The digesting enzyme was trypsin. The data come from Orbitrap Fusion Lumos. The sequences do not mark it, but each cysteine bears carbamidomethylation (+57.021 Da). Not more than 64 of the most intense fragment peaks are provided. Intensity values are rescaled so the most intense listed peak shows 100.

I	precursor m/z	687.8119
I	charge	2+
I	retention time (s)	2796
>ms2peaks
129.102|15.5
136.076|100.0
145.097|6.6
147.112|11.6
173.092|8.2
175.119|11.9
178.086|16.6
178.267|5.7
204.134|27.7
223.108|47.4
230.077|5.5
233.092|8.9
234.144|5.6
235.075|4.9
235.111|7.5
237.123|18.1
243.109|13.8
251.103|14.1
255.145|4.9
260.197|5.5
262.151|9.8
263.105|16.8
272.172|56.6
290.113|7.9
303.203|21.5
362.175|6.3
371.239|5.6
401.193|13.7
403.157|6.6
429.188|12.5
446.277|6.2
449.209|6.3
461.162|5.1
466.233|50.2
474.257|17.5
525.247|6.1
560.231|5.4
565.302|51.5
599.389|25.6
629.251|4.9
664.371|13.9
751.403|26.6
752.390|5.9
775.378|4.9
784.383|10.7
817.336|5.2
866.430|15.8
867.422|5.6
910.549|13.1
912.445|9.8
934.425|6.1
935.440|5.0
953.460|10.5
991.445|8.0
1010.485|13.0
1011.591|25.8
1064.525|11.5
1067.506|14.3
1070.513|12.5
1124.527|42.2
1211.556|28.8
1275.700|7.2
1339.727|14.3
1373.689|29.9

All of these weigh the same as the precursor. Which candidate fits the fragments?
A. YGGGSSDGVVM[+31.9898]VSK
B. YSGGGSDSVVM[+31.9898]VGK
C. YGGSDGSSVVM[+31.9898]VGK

Answer: B
In terms of matched b and y ions, the counts are 6 for A, 14 for B and 9 for C.

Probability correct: 90%
Annotated peaks:
y1-H2O 129.10
imm(Y) 136.08
y1 147.11
y2 204.13
a2 223.11
b2-H2O 233.09
internal VM[+31.9898]-CO 235.11
b2 251.10
internal VM[+31.9898] 263.11
b3-H2O 290.11
y3 303.20
internal VVM[+31.9898] 362.18
y4-NH3 449.21
y4 466.23
y11-H2O++ 525.25
y5 565.30
y6 664.37
y7 751.40
y8 866.43
y9 953.46
y10 1010.49
y11 1067.51
y12 1124.53
y13 1211.56